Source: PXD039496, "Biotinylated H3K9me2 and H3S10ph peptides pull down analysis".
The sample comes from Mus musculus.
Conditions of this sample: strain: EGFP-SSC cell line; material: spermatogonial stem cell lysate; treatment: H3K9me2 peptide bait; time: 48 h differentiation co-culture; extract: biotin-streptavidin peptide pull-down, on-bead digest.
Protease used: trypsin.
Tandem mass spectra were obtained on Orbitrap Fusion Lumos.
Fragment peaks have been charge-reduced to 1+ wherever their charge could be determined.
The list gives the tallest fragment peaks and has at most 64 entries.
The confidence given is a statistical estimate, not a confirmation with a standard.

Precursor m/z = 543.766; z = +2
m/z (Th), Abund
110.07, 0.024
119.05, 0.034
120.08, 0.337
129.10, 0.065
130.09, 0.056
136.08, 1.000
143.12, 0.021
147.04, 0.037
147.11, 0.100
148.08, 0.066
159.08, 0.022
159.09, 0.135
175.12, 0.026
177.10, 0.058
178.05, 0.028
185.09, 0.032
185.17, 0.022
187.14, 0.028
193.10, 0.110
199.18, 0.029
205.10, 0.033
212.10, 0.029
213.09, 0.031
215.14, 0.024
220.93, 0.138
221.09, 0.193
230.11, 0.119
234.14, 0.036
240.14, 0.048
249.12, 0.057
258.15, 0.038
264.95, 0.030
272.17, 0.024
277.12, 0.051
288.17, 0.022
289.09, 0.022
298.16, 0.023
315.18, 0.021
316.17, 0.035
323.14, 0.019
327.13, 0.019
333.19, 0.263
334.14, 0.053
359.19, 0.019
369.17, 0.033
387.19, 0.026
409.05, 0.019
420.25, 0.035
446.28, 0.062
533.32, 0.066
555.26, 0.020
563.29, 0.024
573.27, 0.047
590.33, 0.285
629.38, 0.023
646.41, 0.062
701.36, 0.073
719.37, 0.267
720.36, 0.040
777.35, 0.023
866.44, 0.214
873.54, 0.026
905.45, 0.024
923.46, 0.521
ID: YGFEGSLWK
Reliability: 99%
Other possibilities: none in contention
Modifications: none
Calculated monoisotopic mass: 1085.5182 Da
Cleavages seen: 7 of 8
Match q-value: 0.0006
Species: Mus musculus
Observed mass: 1085.517 Da
Annotation: {"120.08": "Imm-F", "129.10": "y1-H2O", "130.09": "y1-NH3", "136.08": "Imm-Y", "147.11": "y1", "159.09": "Imm-W", "177.10": "internal GF-CO", "193.10": "a2", "205.10": "internal GF", "221.09": "b2", "240.14": "internal GSL-H2O", "249.12": "internal FE-CO", "258.15": "internal GSL", "277.12": "internal FE", "315.18": "y2-H2O", "316.17": "y2-NH3", "333.19": "y2", "334.14": "internal GFE", "387.19": "internal EGSL", "446.28": "y3", "590.33": "y5", "701.36": "y6-H2O", "719.37": "y6", "866.44": "y7", "905.45": "y8-H2O", "923.46": "y8"}